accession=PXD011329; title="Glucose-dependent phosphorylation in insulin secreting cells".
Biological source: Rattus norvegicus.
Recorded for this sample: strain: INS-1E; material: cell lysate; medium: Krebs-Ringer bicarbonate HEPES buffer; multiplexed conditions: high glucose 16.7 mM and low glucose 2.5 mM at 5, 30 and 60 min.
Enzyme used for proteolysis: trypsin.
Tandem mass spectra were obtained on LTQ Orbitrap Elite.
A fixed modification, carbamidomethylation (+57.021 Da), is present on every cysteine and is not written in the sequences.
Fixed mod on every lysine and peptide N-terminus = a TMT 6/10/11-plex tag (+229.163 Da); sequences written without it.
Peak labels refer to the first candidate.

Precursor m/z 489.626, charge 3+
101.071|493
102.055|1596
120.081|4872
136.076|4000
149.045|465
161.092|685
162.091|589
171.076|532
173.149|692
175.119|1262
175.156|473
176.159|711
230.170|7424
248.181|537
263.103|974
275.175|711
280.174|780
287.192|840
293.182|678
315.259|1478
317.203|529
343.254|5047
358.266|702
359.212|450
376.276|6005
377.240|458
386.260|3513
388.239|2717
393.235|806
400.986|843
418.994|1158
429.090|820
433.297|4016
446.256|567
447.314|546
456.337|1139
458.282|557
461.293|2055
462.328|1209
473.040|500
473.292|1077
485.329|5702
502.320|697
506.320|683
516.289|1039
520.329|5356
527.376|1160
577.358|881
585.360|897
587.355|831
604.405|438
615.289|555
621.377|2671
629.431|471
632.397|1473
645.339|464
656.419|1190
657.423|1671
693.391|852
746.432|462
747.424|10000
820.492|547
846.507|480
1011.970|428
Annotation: 120.081 is imm. F, 230.170 is whole tag, 263.103 is int FD, 287.192 is b1, 358.266 is a2, 376.276 is y1, 386.260 is b2, 433.297 is y2, 485.329 is b3, 502.320 is y3-H2O, 520.329 is y3, 604.405 is a4, 621.377 is y4, 632.397 is b4, 747.424 is b5
Potential peptides: {"GVVFDVTSGK": "99%"}
Modifications: only the fixed ones
Formula: C61[13C]8H113N13[15N]2O19
Intensity explained: 53%
Cleavages seen: 9 of 9
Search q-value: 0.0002
From protein: Neudesin (Nenf, Q6IUR5)
Species: Rattus norvegicus